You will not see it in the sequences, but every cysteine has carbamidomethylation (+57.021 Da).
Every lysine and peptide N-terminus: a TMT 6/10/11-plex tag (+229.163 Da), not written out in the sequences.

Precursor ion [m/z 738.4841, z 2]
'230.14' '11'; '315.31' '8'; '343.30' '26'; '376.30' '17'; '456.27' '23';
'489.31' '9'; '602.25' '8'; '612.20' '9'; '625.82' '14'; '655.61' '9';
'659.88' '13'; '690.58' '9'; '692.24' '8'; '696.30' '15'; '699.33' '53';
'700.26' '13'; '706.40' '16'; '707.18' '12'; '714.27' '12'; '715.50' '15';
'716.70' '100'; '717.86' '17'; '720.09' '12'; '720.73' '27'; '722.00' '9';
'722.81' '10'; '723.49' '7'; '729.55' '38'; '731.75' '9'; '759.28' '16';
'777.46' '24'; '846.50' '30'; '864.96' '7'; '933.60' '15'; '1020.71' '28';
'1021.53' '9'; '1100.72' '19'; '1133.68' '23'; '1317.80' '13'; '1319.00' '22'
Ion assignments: 376.30 (y1); 489.31 (y2); 699.33 (y4); 846.50 (y5); 933.60 (y6); 1020.71 (y7); 1133.68 (y8); 343.30 (b1); 456.27 (b2); 777.46 (b5); 1100.72 (b8); 315.31 (a1); 729.55 (p-H2O^2+); 700.26 (y4 M+1); 1021.53 (y7 M+1)
Candidates, best first:
#1 LISSFPLLK [99%]
Modified residues: only the fixed ones
Calculated mass: 1474.9529 Da
Precursor mass error: +0.5 ppm
Bond coverage: 7 of 8
Observed mass: 1474.954 Da
Residues the ladder does not order: P6-L7

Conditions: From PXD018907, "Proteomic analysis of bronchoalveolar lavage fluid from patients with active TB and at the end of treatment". Sample from Homo sapiens. Recorded for this sample: material: bronchoalveolar lavage fluid supernatant; mixed groups: active TB pretreatment and end of treatment in one TMT set; extract: albumin and IgG depleted, C18 StageTip fractionated peptides; fraction: fraction 10. Digestion protease: trypsin. Acquisition: CID on Orbitrap Fusion Lumos. Fragment m/z values are accurate only to about 0.5.